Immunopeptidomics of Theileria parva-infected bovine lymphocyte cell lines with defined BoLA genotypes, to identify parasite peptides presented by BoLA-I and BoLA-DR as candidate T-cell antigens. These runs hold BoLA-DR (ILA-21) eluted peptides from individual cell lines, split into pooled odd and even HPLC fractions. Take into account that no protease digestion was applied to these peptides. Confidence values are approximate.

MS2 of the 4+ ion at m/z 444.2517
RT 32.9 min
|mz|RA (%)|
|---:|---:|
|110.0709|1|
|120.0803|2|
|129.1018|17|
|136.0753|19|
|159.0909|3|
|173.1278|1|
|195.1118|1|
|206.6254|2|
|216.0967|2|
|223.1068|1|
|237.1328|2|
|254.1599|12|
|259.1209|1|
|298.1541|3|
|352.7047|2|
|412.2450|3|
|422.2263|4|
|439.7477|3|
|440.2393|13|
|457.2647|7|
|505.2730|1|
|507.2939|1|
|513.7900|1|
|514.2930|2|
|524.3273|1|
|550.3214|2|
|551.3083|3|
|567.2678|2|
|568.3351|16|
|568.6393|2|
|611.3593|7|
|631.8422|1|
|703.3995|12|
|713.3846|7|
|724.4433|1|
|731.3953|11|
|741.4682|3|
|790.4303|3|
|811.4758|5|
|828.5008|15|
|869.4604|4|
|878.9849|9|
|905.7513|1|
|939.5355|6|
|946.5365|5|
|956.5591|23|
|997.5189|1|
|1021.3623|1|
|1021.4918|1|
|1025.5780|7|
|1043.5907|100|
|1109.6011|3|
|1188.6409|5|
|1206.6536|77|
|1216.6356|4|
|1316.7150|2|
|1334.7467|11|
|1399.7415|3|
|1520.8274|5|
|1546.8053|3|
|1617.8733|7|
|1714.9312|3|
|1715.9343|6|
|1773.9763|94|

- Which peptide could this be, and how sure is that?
  RPWKYSQSISLRRP (confidence 99%)

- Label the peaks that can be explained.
  741.47 = y(6); 828.50 = y(7); 956.56 = y(8); 1043.59 = y(9); 1206.65 = y(10); 1334.75 = y(11); 1520.83 = y(12); 1617.87 = y(13); 254.16 = b(2); 440.24 = b(3); 568.34 = b(4); 731.40 = b(5); 524.33 = y(4)-NH3; 611.36 = y(5)-NH3; 724.44 = y(6)-NH3; 811.48 = y(7)-NH3; 939.54 = y(8)-NH3; 1025.58 = y(9)-H2O; 513.79 = y(9)-NH3++; 1188.64 = y(10)-H2O; 237.13 = b(2)-NH3; 422.23 = b(3)-H2O; 550.32 = b(4)-H2O; 551.31 = b(4)-NH3; 713.38 = b(5)-H2O; 412.25 = a(3); 703.40 = a(5); 439.75 = precursor-H2O++++; 1773.98 = precursor; 216.10 = internal SQ; 136.08 = imm(Y); 159.09 = imm(W)